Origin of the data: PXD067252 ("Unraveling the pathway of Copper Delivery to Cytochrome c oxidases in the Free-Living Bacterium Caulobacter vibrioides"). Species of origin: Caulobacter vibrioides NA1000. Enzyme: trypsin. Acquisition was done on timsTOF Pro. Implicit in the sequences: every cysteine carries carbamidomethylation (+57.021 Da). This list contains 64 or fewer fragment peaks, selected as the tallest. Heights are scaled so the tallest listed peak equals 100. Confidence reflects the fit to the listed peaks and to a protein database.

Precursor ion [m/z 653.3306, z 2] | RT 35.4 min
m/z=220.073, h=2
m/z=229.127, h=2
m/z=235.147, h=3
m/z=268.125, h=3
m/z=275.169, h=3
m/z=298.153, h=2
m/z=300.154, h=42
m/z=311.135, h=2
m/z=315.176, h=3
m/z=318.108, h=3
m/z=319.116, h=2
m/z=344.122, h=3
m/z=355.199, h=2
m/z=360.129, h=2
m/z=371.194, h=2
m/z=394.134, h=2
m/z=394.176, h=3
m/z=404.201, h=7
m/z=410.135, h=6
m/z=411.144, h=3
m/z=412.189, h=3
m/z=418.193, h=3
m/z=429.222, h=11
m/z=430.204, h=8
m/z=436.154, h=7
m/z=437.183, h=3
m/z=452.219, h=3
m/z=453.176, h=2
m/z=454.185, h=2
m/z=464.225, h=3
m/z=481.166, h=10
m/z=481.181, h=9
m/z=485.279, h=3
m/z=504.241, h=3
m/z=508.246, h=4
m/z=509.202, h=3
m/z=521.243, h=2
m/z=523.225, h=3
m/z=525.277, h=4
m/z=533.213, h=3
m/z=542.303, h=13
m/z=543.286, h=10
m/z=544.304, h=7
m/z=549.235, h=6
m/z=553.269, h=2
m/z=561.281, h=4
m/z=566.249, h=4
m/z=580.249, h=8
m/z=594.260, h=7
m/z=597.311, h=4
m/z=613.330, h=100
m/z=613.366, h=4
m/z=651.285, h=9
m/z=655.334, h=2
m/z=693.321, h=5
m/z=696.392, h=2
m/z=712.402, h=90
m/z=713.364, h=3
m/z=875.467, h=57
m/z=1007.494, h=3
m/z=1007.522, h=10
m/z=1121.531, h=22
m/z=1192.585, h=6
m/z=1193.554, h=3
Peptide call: IADMYVALNS[Dehydrated]AR
Confidence in the match: 90%
Monoisotopic mass: 1304.6547 Da
Matched intensity: 68%
Bond coverage: 9 of 11
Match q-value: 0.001
Taxon: Caulobacter vibrioides
Observed mass: 1304.647 Da
Order not shown by the fragments: S10-R12
Peak identities:
229.127,y2-NH3+
298.153,y3-NH3+
300.154,b3+
315.176,y3+
318.108,int ADM
394.176,int MYV
410.135,int DMY
412.189,y4-NH3+
429.222,y4+
509.202,int DMYV
525.277,y5-NH3+
542.303,y5+
561.281,y10++
594.260,b5+
613.330,y6+
693.321,b6+
712.402,y7+
875.467,y8+
1121.531,y10+
1192.585,y11+